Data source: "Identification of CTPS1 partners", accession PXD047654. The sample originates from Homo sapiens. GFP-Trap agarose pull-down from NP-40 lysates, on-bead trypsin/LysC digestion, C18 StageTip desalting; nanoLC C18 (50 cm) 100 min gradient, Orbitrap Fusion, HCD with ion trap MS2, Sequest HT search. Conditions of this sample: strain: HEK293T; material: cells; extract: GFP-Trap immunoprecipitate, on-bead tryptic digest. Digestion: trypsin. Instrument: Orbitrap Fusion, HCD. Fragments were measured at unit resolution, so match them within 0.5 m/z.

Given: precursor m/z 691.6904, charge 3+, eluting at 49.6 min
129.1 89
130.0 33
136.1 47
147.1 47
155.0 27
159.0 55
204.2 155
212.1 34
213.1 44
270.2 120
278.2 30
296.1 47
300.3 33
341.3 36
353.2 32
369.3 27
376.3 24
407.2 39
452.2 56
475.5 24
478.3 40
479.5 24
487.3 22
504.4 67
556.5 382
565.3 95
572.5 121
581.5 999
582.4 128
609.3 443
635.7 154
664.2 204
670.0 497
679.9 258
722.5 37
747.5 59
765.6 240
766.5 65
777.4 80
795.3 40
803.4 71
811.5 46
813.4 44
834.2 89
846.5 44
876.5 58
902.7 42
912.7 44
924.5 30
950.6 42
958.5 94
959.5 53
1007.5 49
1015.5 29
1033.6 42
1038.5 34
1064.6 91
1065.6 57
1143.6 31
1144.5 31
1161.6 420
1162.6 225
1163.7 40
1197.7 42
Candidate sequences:
1. LC[Dioxidation]SAHGVLVPGGFGVRGTEGK: fairly high
Modified residues: dioxidation on C2
Chemical formula: C89H145N27O28S
Monoisotopic mass: 2072.0473 Da
Intensity explained: 61%
Backbone bonds with an ion: 12 of 20
Source protein: CTP synthase 1 (CTPS1, P17812)
Residues: 361-381
Protein's organism: Homo sapiens
Precursor neutral mass: 2072.049 Da
Peak identities: 581.5 = y12++, 609.3 = y19+++, 1161.6 = y12+, 556.5 = y17+++, 765.6 = y16++, 1162.6 = y12+ isotope, 664.2 = b14++, 204.2 = y2+, 635.7 = b13++, 572.5 = y12-H2O++, 1064.6 = y11+, 129.1 = y1-H2O+, 834.2 = y17++, 803.4 = y8+, 504.4 = y10++, 1065.6 = y11+ isotope, 1007.5 = y10+, 147.1 = y1+, 813.4 = b8+, 950.6 = y9+, 795.3 = b8-H2O+, 407.2 = b4+